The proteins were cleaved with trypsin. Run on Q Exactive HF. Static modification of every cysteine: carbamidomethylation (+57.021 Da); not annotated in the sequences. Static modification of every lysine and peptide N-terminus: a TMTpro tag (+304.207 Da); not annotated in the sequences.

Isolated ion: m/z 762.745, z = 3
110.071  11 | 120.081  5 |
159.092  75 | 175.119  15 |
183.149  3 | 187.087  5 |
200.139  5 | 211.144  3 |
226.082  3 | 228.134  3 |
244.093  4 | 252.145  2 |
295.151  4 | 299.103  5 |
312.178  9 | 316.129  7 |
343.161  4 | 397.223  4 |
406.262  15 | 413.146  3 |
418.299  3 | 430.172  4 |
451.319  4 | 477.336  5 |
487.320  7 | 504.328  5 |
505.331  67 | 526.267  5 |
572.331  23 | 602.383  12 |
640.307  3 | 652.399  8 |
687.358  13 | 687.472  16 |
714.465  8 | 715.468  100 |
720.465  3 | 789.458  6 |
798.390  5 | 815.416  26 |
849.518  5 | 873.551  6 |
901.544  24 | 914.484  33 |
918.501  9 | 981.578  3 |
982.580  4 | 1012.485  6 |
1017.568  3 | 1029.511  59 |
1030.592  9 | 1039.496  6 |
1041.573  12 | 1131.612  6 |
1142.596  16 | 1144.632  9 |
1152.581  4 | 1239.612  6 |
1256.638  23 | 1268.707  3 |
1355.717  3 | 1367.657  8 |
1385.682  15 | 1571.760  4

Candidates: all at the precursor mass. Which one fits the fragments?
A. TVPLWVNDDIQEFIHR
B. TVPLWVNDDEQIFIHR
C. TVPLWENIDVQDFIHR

Answer: C (TVPLWENIDVQDFIHR).

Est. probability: 99%
Annotated peaks: b4 (715.468); imm W (159.092); b2 (505.331); y8 (1029.511); y7 (914.484); y6 (815.416); b5 (901.544); y10 (1256.638); y4 (572.331); a4 (687.472); y9 (1142.596); b1 (406.262); y11 (1385.682); y1 (175.119); y5 (687.358); b3 (602.383); imm H (110.071); b6 (1030.592); b7 (1144.632); y2 (312.178); internal WE (316.129); b2-H2O (487.320); y8-NH3 (1012.485); a5 (873.551); y10-NH3 (1239.612); imm F (120.081); internal NI-CO (200.139); y6-NH3 (798.390); a2 (477.336); internal PLWE (526.267); internal EN (244.093); y12 (1571.760); internal NID (343.161); internal PLW (397.223); internal WEN (430.172); y2-NH3 (295.151); internal PLWEN (640.307); internal NI (228.134); internal EN-H2O (226.082); internal PL (211.144); b9-NH3 (1355.717); internal PL-CO (183.149)